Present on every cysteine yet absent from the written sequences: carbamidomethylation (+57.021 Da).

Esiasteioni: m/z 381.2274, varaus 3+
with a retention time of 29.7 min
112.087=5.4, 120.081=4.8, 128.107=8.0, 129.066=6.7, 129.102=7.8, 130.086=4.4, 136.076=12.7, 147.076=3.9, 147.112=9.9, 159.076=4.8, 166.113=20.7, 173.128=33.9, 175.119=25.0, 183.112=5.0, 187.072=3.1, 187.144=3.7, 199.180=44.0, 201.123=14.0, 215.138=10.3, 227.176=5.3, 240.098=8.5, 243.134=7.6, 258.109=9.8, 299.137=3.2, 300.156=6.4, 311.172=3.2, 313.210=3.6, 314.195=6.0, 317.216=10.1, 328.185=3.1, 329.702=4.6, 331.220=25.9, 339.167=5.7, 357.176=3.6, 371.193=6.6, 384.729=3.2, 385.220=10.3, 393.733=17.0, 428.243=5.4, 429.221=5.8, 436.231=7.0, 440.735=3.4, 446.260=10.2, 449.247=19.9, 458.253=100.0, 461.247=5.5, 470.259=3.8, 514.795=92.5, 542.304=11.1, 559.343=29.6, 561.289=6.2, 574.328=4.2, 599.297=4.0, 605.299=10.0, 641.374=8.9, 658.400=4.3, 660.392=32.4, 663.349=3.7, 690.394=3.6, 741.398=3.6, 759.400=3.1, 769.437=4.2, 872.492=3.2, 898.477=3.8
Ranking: {"IIEQVLDRR": 0.99}
Chemical formula: C49H88N16O15 | Precursor error: -1.0 ppm | Cleavages seen: 6 of 8 | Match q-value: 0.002 | Protein: Vacuolar protein sorting-associated protein 33B (Vps33b, P59016) | Protein positions: 524-532 | Protein's organism: Mus musculus | Measured neutral mass: 1140.660 Da | Residues the ladder does not order: V5-D7
Explained peaks: 175.12 = y1, 331.22 = y2, 166.11 = y2++, 658.40 = y5, 329.70 = y5++, 393.73 = y6++, 458.25 = y7++, 514.80 = y8++, 227.18 = b2, 313.21 = y2-H2O, 314.20 = y2-NH3, 429.22 = y3-NH3, 542.30 = y4-NH3, 641.37 = y5-NH3, 769.44 = y6-NH3, 384.73 = y6-H2O++, 385.22 = y6-NH3++, 898.48 = y7-NH3, 449.25 = y7-H2O++, 199.18 = a2, 215.14 = int(IE-CO), 240.10 = int(EQ-H2O), 243.13 = int(IE), 258.11 = int(EQ), 328.19 = int(VLD), 339.17 = int(EQV-H2O), 357.18 = int(EQV), 371.19 = int(IEQ), 470.26 = int(IEQV), 112.09 = imm. R-NH3

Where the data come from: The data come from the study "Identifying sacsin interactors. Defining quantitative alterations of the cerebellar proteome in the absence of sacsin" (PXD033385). Species listed for the study: Homo sapiens and Mus musculus. Sample details: strain: C57BL/6; material: cerebellum; genotype: wild type; extract: whole tissue lysate (8 M urea); method: Orbitrap Exploris 480. Proteins were subjected to digestion with trypsin. Ion dissociation was performed by HCD.